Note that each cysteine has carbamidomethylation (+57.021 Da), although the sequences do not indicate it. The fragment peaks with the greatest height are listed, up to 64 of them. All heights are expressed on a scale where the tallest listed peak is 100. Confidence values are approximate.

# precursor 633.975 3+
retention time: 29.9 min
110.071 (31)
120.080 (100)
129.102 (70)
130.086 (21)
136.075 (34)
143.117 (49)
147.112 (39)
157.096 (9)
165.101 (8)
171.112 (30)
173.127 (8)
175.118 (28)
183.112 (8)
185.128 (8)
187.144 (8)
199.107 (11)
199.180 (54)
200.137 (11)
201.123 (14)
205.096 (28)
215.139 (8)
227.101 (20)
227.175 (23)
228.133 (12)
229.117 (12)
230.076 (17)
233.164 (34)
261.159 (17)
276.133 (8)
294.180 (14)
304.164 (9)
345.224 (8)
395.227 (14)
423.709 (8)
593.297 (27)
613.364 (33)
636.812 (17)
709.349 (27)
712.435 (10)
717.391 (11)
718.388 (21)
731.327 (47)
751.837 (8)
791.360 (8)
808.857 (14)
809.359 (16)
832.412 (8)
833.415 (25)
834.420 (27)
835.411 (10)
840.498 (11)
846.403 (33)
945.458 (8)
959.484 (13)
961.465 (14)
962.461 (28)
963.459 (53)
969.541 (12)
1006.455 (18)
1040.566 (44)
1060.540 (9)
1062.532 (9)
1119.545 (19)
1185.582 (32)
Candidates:
1. LGINDDSPELHAQDTFK - 0.99
PTMs: none
Elemental formula: C82H126N22O30
Theoretical neutral mass: 1898.9010 Da
Share of listed intensity explained: 41%
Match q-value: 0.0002
Neutral mass: 1898.903 Da
Fragment annotation:
Imm-H	110.071
Imm-F	120.080
y1-H2O	129.102
y1-NH3	130.086
a2	143.117
y1	147.112
b2	171.112
y2	294.180
y3	395.227
y7^2	423.709
y10^2	593.297
y11^2	636.812
y6	709.349
y13^2	751.837
y14^2	808.857
y14^2 isotope	809.359
y7	846.403
y8	959.484
y10	1185.582

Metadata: The sample: organism: human gut metagenome; material: feces (ex vivo cultured gut microbiota). Proteolysis: trypsin. Mass spectrometer: Orbitrap Exploris 480. Fragmentation method: HCD.